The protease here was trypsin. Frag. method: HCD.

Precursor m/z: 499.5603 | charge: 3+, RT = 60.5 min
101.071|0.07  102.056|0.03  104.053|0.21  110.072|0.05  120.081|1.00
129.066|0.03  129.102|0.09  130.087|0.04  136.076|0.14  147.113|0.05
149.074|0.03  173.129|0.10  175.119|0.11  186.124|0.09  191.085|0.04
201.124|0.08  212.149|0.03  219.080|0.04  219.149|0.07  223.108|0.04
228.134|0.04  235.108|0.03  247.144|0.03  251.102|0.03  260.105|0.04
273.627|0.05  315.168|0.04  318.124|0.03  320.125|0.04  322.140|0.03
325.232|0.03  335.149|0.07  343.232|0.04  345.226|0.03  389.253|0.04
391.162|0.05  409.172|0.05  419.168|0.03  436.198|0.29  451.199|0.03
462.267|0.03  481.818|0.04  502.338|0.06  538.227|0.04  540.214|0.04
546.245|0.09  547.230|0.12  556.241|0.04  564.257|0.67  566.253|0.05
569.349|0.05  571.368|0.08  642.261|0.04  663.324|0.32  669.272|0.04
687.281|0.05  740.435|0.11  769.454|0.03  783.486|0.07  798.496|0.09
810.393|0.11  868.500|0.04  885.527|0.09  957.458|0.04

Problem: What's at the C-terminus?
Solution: Arginine (R)

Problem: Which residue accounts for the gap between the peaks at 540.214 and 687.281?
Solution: Here the gap is 147.067, a match for phenylalanine (F) with its residue mass of 147.068.

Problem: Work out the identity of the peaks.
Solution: 175.12 y1 +R; 335.15 y2 +C(+57.02); 436.20 y3 +T; 564.26 y4 +Q; 663.32 y5 +V; 810.39 y6 +F; 957.46 y7 +F; 219.08 b2 +MS; 540.21 b5 +SYA; 687.28 b6 +F; 318.12 y2-NH3; 419.17 y3-NH3; 546.25 y4-H2O; 547.23 y4-NH3; 273.63 y4-H2O^2; 669.27 b6-H2O; 191.09 a2; 219.15 internal-FV-CO; 223.11 internal-SY-CO; 228.13 internal-VQ; 235.11 internal-YA; 247.14 internal-FV; 251.10 internal-SY; 322.14 internal-SYA; 409.17 internal-SSYA; 101.07 Q immonium; 104.05 M immonium; 120.08 F immonium; 136.08 Y immonium

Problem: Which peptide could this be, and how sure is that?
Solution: MSSYAFFVQTC(+57.02)R - almost certain, 98%